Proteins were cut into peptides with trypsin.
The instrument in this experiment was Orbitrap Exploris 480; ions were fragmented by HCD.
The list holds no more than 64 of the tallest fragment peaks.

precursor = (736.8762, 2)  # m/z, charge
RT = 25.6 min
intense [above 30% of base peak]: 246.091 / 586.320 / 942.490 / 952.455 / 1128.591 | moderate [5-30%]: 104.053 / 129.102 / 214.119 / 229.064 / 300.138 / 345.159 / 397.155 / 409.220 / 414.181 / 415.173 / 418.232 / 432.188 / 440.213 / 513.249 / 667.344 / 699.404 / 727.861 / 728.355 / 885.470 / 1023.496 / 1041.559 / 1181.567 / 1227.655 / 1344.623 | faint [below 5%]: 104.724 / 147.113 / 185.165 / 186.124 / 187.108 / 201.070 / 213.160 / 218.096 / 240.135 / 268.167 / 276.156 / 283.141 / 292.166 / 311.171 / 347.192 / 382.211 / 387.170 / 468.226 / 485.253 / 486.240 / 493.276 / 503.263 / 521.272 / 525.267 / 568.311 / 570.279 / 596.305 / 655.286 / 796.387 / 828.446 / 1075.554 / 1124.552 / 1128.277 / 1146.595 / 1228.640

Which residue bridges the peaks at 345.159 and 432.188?
Spacing 87.029 -> serine (S), residue mass 87.032.

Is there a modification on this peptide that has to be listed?
None.

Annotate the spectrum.
immonium M (104.053) | y1-H2O (129.102) | y1 (147.113) | NV-CO internal (186.124) | VS internal (187.108) | NV internal (214.119) | a2 (218.096) | b2-NH3 (229.064) | PAA internal (240.135) | b2 (246.091) | y2 (276.156) | PAAA internal (311.171) | b3 (345.159) | y3 (347.192) | b4-H2O (414.181) | y4 (418.232) | b4 (432.188) | PAAAE internal (440.213) | b5-H2O (513.249) | y6-H2O (568.311) | y6 (586.320) | y7 (699.404) | precursor-NH3^2 (728.355) | y8 (828.446) | y9 (885.470) | y10 (942.490) | y11 (1041.559) | y12 (1128.591) | y13 (1227.655)

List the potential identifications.
MNVSVGGELPAAAEK
How sure: 0.99

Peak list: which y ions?
y1, y2, y3, y4, y6, y7, y8, y9, y10, y11, y12 and y13.

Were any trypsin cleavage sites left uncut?
No missed cleavages.

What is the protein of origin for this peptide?
4Fe-4S ferredoxin iron-sulfur binding domain-containing protein (Celly_1857, F0RCI3, Cellulophaga lytica), residues 318 to 332.